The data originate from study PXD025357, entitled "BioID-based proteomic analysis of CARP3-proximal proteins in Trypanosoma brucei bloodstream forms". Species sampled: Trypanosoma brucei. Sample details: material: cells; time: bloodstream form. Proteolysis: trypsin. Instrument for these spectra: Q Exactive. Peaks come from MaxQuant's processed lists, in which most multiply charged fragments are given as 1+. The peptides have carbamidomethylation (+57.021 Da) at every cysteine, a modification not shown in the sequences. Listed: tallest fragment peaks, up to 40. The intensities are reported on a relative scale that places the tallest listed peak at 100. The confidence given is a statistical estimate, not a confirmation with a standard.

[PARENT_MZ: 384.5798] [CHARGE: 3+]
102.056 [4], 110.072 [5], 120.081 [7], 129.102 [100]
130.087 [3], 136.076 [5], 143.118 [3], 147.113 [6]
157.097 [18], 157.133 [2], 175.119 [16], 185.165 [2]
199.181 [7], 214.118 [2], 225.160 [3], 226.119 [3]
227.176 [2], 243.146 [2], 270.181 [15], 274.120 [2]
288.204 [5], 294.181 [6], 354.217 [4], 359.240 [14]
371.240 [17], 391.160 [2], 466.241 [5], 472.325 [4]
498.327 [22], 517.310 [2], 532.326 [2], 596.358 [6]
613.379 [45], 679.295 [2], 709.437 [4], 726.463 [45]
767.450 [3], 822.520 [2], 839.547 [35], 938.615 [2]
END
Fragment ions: 175.119 [y1 +R]; 371.240 [y3 +PV]; 613.379 [y5 +NK]; 726.463 [y6 +I]; 839.547 [y7 +I]; 938.615 [y8 +V]; 498.327 [y9++ +G]; 157.097 [b2 +GV]; 214.118 [b3 +G]; 354.217 [y3-NH3]; 596.358 [y5-NH3]; 709.437 [y6-NH3]; 822.520 [y7-NH3]; 129.102 [a2]; 199.181 [internal II-CO]; 227.176 [internal II]; 243.146 [internal NK]; 270.181 [internal GVI]
Proposed sequence: GVGVIINKPVR
Est. probability: 99%
Competing matches: none
Formula: C52H94N16O13 | Calculated mass: 1150.7186 Da | Share of listed intensity explained: 80% | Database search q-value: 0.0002 | Residues whose order the peaks leave open: G1-V2, N7-K8, P9-V10